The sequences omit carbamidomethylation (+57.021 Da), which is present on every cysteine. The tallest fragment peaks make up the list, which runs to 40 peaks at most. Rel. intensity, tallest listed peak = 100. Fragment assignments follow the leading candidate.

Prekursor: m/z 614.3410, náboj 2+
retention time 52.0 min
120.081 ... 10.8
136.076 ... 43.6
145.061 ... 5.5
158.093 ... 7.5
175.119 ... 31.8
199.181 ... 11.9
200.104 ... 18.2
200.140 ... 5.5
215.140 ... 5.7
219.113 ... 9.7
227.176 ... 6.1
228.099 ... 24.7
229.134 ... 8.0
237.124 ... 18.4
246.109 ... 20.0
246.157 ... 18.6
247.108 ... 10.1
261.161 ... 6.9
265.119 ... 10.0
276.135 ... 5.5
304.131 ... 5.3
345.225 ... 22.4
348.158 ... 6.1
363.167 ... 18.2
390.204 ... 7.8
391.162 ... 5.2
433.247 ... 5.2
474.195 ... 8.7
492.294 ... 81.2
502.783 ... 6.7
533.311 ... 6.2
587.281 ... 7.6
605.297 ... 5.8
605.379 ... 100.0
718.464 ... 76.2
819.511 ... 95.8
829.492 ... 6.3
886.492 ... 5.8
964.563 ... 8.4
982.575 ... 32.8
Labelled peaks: 120.081 is immonium F; 136.076 is immonium Y; 145.061 is b2; 158.093 is y1-NH3; 175.119 is y1; 199.181 is internal LL-CO; 215.140 is internal TL; 227.176 is internal LL; 228.099 is b3-H2O; 237.124 is internal TY-CO; 246.109 is b3; 246.157 is y2; 247.108 is internal TY-H2O; 261.161 is internal LF; 265.119 is internal TY; 345.225 is y3; 391.162 is b4-H2O; 492.294 is y4; 533.311 is y9-H2O^2+; 605.297 is b6-H2O; 605.379 is y5; 718.464 is y6; 819.511 is y7; 964.563 is y8-H2O; 982.575 is y8
Assignment: SGTYTLLFVAR (0.99)
Bond coverage: 9 of 10
Protein match: Chromaffin granule amine transporter (SLC18A1, P54219)
Protein positions: 187-197
Observed mass: 1226.667 Da
Residues whose order the peaks leave open: S1-G2

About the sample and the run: Sample source (organism): Homo sapiens. Method used for fragmentation: HCD.